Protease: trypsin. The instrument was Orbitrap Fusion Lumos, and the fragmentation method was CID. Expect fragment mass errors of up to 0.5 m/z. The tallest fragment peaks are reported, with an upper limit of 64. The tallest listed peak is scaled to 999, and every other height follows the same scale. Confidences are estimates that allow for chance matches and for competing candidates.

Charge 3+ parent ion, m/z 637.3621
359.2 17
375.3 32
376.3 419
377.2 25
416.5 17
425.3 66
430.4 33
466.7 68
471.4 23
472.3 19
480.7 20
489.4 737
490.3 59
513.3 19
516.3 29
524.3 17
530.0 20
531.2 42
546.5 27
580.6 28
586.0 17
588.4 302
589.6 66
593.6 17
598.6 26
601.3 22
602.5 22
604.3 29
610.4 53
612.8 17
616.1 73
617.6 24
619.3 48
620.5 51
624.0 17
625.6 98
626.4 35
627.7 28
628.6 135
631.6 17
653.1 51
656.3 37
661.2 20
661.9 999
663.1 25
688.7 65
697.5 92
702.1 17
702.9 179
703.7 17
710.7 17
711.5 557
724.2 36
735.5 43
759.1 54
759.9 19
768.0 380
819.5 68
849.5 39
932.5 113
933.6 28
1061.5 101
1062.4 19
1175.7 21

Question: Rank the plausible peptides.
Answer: (tmt)-SLPEYLENM(ox)VIK(tmt)
Reliability: secure, 99%
Next best: none close

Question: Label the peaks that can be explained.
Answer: y(1) (376.3), y(1) iso1 (377.2), y(5) 2+ (425.3), b(2) (430.4), y(2)-H2O (471.4), y(2) (489.4), y(2) iso1 (490.3), y(7) 2+ (546.5), y(3) (588.4), b(4) (656.3), b(9) 2+ (661.9), b(10) 2+ (711.5), y(4) (735.5), b(11) 2+ (768.0), b(5) (819.5), y(5) (849.5), b(6) (932.5), b(6) iso1 (933.6), b(7) (1061.5), b(7) iso1 (1062.4), b(8) (1175.7)

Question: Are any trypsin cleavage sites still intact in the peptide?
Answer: Zero.

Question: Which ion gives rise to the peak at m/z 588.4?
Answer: The annotation at m/z 588.4 is y(3), which stands for the last 3 residues (VIK), charge 1+.

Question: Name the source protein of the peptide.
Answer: THO complex subunit 1 (THOC1, Q96FV9), residues 517 to 528.